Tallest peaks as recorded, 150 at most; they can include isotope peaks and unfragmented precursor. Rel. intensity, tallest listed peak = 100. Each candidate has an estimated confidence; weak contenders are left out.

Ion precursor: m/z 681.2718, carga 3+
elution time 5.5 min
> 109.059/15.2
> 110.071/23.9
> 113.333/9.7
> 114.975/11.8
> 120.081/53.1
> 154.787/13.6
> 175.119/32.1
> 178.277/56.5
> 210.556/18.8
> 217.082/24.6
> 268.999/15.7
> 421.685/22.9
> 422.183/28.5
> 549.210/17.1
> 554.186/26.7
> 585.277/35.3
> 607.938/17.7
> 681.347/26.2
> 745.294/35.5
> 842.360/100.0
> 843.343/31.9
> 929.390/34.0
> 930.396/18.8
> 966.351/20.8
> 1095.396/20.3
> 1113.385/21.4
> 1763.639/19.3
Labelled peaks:
- 175.119: y1 +R
- 585.277: y5
- 745.294: y6 +C[+57.0215]
- 842.360: y7 +P
- 421.685: y7(2+)
- 929.390: y8 +S
- 554.186: b5
- 966.351: b9
- 1095.396: b10-H2O
- 217.082: a2
- 110.071: imm(H)
- 120.081: imm(F)
- 930.396: y8+i
Peptide candidates:
1) DEGDHPNNSFSPC[+57.0215]SAHDR [90%]
PTMs: carbamidomethylation on C13
Mass error: -2.2 ppm
Intensity explained: 60%
Protein's organism: Homo sapiens
Order not shown by the fragments: D1-H5, P6-S9, S14-D17

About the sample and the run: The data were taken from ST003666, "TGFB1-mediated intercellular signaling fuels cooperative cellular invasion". The analysed material came from Homo sapiens. Proteins were digested with trypsin. How were the spectra acquired? On Thermo Orbitrap Fusion Lumos Tribrid, using HCD.